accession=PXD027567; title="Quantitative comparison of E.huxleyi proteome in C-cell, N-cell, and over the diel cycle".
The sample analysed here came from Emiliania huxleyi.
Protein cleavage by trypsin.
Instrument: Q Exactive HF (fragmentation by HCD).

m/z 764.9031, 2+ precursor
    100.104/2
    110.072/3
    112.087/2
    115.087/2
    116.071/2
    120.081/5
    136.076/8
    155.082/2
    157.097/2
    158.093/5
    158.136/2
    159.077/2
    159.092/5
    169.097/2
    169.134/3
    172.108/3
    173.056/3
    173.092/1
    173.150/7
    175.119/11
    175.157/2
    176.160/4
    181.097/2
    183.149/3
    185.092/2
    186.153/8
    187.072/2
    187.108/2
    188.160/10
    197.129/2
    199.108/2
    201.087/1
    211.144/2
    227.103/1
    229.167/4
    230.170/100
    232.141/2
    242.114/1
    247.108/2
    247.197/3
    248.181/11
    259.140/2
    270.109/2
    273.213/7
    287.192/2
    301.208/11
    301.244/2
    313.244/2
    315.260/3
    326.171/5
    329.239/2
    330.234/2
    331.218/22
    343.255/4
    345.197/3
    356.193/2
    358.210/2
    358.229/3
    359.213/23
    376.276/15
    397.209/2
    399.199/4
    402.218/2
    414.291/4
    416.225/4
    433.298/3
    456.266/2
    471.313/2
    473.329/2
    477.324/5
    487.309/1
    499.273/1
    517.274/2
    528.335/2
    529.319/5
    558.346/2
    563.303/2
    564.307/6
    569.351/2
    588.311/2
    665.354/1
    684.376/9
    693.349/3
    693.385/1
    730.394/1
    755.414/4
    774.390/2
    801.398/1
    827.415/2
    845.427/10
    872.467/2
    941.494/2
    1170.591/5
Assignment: [TMT6plex]-EPLDAWATPSGR
Assignment confidence: 99%
Modified residues: a TMT 6/10/11-plex tag on the N-terminus
Molecular formula: C65[13C]4H106N17[15N]O21
Error: +2.1 ppm
Matched intensity: 51%
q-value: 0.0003
Residues the ladder does not order: P9-S10
Assignments: immonium R-17 = 112.087, y1-17 = 158.093, immonium W = 159.092, y1 = 175.119, cleaved tag = 230.170, y2 = 232.141, internal-PSG = 242.114, internal-PLD = 326.171, a1 = 331.218, b1 = 359.213, internal-PLDA = 397.209, y4-17 = 399.199, y4 = 416.225, b2 = 456.266, y5 = 517.274, b3 = 569.351, y6 = 588.311, b4 = 684.376, b5 = 755.414, y7 = 774.390, y8-18 = 827.415, y8 = 845.427, b6 = 941.494, y11 = 1170.591